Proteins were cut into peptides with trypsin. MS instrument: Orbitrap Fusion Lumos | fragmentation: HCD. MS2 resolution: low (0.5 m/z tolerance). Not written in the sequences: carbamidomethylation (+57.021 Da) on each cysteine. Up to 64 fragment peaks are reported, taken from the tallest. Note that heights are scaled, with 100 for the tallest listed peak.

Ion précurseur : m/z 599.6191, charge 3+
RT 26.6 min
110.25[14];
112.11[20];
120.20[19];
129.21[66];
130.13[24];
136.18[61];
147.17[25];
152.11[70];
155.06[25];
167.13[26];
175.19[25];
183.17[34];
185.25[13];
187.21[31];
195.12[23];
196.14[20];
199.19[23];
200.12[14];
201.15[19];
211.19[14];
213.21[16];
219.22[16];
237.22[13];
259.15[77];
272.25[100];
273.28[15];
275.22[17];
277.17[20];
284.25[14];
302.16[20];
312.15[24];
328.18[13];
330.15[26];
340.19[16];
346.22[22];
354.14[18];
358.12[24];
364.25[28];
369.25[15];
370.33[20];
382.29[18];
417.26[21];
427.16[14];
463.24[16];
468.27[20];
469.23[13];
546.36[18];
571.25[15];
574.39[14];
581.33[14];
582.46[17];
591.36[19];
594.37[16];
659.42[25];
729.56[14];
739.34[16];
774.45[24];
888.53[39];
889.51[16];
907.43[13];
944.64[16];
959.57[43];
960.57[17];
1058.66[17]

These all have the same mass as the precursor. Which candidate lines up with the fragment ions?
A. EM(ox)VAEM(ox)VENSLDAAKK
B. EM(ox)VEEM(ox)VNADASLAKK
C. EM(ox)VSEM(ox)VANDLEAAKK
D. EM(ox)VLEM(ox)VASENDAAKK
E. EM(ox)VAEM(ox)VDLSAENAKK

Candidate C, EM(ox)VSEM(ox)VANDLEAAKK. Matching b and y ions: 5 for A, 7 for B, 15 for C, 5 for D and 4 for E.

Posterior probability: 0.99
Fragment ions: [(129.21, "y(1)-18"), (147.17, "y(1)"), (259.15, "b(2)-18"), (275.22, "y(2)"), (277.17, "b(2)"), (346.22, "y(3)"), (358.12, "b(3)-18"), (417.26, "y(4)"), (463.24, "b(4)"), (546.36, "y(5)"), (659.42, "y(6)"), (739.34, "b(6)"), (774.45, "y(7)"), (888.53, "y(8)"), (889.51, "y(8) iso1"), (959.57, "y(9)"), (960.57, "y(9) iso1"), (1058.66, "y(10)")]